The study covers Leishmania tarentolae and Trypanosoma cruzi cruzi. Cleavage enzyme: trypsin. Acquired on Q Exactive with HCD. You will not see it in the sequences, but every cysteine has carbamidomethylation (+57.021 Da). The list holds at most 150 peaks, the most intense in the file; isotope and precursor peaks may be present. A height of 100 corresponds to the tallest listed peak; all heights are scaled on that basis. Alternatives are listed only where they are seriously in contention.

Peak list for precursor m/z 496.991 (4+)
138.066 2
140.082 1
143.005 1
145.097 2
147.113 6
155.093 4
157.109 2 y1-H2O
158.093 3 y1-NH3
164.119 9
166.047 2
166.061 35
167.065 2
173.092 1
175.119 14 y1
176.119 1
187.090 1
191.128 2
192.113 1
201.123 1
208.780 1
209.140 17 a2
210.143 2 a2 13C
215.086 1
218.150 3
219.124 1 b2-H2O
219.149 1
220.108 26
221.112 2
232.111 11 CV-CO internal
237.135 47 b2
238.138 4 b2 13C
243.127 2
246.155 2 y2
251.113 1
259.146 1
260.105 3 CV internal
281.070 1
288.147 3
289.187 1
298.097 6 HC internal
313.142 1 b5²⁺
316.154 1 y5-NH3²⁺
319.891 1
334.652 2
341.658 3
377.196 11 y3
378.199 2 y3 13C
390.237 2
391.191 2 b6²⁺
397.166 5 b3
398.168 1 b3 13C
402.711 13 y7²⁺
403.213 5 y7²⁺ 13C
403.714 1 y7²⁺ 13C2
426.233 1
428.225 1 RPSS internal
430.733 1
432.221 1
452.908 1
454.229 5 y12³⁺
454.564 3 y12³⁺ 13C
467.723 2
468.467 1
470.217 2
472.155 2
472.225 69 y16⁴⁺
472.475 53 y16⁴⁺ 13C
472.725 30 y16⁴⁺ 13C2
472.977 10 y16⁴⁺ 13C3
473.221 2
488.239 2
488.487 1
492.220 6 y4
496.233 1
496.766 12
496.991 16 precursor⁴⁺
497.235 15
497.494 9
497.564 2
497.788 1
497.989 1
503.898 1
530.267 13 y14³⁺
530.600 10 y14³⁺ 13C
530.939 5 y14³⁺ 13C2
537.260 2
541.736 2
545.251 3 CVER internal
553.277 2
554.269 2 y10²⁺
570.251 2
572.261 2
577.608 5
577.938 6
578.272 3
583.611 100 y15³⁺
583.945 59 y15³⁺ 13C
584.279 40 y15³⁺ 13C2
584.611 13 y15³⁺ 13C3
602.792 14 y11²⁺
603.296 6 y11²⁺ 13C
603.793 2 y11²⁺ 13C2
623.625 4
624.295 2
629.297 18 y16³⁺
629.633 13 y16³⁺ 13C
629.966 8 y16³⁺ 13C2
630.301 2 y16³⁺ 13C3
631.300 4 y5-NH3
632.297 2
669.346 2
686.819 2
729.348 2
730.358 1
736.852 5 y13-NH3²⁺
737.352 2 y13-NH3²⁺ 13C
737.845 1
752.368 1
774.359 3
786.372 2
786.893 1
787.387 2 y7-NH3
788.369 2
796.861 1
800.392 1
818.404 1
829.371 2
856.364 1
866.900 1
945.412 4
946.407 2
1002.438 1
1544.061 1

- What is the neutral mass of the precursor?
  Neutral mass: 1983.935 Da; formula: (m/z − 1.00728) × 4.

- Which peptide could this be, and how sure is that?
  VHCVERPSSEGVRDMAR, very high